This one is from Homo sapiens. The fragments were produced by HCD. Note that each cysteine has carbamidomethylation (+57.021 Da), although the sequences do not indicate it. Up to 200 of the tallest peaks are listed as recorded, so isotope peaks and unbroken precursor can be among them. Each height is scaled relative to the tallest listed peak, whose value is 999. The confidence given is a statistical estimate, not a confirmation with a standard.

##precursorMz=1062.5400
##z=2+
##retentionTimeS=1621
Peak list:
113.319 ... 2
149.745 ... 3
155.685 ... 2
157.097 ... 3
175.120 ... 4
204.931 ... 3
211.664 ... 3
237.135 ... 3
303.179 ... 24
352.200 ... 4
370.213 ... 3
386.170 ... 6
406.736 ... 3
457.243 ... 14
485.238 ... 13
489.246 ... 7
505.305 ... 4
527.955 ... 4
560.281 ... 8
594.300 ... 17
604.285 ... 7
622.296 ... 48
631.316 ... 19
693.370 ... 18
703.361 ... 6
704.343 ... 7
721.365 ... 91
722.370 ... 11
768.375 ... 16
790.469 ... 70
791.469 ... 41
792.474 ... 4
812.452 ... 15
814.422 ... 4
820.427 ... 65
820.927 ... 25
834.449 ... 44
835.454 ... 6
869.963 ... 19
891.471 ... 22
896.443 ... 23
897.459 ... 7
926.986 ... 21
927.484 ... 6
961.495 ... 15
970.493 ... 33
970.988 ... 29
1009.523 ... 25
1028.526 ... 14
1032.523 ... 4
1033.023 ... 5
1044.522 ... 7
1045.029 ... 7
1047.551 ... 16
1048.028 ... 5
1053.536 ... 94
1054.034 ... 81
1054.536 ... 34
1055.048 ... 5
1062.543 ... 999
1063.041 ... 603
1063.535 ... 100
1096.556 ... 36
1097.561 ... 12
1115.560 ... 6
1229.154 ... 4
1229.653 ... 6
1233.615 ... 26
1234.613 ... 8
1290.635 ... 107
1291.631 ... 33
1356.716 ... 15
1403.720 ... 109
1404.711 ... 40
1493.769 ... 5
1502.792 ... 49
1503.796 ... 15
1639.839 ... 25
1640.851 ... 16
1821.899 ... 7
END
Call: SPSNVHVIGHSLGAHAAGEAGR (prob. 0.99)
Chemical formula: C89H142N32O29 | Monoisotopic mass: 2123.0620 Da | Error: +1.6 ppm | Protein match: Pancreatic triacylglycerol lipase (PNLIP, P16233) | Residues: 159-180 | Protein's organism: Homo sapiens | Residues whose order the peaks leave open: S1-P2, G13-A14, G18-E19, A20-G21
Peaks accounted for: 175.120 = y1+; 303.179 = y3+; 489.246 = y5+; 560.281 = y6+; 631.316 = y7+; 768.375 = y8+; 896.443 = y10+; 1009.523 = y11+; 1096.556 = y12+; 1233.615 = y13+; 1290.635 = y14+; 1403.720 = y15+; 1502.792 = y16+; 1639.839 = y17+; 820.427 = y17++; 869.963 = y18++; 926.986 = y19++; 970.493 = y20++; 386.170 = b4+; 485.238 = b5+; 622.296 = b6+; 721.365 = b7+; 834.449 = b8+; 891.471 = b9+; 1028.526 = b10+; 1115.560 = b11+; 1356.716 = b14+; 1493.769 = b15+; 1821.899 = b19+; 961.495 = y20-H2O++; 604.285 = b6-H2O+; 703.361 = b7-H2O+; 704.343 = b7-NH3+; 157.097 = a2+; 457.243 = a5+; 594.300 = a6+; 693.370 = a7+; 1053.536 = parent-H2O++; 1062.543 = parent++; 237.135 = VH internal; 722.370 = b7+ isotope; 820.927 = y17++ isotope; 835.454 = b8+ isotope; 927.484 = y19++ isotope; 970.988 = y20++ isotope; 1054.034 = parent-H2O++ isotope; 1054.536 = parent-H2O++ 2nd isotope; 1063.041 = parent++ isotope; 1063.535 = parent++ 2nd isotope; 1097.561 = y12+ isotope; 1234.613 = y13+ isotope; 1291.631 = y14+ isotope; 1404.711 = y15+ isotope; 1503.796 = y16+ isotope; 1640.851 = y17+ isotope